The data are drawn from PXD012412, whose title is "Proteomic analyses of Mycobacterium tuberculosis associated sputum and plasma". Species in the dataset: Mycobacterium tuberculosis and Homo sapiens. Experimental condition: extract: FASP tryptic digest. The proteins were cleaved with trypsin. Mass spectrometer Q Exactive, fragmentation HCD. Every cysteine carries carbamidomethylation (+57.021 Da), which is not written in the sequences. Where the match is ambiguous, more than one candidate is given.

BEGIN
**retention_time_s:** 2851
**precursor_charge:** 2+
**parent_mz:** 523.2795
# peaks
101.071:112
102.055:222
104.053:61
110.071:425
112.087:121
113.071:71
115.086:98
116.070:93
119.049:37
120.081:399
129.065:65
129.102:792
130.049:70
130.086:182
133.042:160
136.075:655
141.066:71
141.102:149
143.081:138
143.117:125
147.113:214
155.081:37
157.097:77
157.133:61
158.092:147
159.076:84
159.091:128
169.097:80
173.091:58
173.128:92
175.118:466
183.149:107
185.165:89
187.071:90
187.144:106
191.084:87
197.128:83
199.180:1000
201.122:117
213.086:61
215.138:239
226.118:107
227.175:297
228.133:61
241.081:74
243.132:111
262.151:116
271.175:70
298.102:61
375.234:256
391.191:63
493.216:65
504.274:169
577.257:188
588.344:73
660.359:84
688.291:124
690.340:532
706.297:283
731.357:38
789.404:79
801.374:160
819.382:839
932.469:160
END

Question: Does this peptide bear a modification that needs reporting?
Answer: None to report.

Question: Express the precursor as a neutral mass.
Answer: That works out to 1044.544 Da: (m/z − 1.00728) × 2.

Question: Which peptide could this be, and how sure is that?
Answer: LLEGEESRI [almost certain]

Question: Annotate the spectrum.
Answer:
375.234	y3
504.274	y4
690.340	y6
819.382	y7
932.469	y8
227.175	b2
271.175	y2-NH3
801.374	y7-H2O
199.180	a2
102.055	Imm-E
112.087	Imm-R-NH3

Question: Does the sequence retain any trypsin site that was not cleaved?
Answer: missed=1; after R8.